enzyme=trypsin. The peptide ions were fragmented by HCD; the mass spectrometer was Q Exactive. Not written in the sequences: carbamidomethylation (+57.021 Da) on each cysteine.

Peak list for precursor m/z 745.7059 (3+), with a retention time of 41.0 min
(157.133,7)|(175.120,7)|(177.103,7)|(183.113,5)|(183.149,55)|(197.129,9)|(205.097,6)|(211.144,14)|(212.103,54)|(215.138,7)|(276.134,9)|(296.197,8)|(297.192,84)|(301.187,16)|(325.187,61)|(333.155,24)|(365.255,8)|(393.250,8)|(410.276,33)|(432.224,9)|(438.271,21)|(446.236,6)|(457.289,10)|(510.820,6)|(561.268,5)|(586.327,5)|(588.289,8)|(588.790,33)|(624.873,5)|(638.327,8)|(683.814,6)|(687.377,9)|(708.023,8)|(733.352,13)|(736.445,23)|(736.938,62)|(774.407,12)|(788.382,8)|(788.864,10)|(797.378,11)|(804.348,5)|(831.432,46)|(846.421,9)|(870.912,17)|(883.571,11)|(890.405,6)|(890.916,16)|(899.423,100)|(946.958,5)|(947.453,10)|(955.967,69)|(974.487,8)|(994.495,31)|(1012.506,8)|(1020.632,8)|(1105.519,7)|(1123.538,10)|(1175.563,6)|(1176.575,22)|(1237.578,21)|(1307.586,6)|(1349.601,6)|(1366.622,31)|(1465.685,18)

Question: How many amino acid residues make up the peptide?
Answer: 21 residues long.

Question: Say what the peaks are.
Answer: 301.187 (y3 +PGK); 457.289 (y4 +R); 586.327 (y5 +E); 687.377 (y6 +T); 774.407 (y7 +S); 831.432 (y8 +G); 994.495 (y9 +Y); 1123.538 (y10 +E); 1237.578 (y11 +N); 1366.622 (y12 +E); 683.814 (y12^2); 1465.685 (y13 +V); 733.352 (y13^2); 797.378 (y14^2 +Q); 870.912 (y15^2 +F); 899.423 (y16^2 +G); 955.967 (y17^2 +I); 1012.506 (y18^2 +I); 212.103 (b3 +GGP); 325.187 (b4 +I); 438.271 (b5 +I); 1105.519 (y10-18); 1349.601 (y12-17); 788.864 (y14-17^2); 890.916 (y16-17^2); 946.958 (y17-18^2); 947.453 (y17-17^2); 297.192 (a4); 410.276 (a5); 177.103 (GF-28 internal); 183.149 (PI-28 internal); 205.097 (GF internal); 211.144 (PI internal); 276.134 (FQ internal); 333.155 (GFQ internal); 432.224 (GFQV internal); 446.236 (IGFQ internal)

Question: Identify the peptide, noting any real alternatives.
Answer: GGPIIGFQVENEYGSTERPGK - 0.99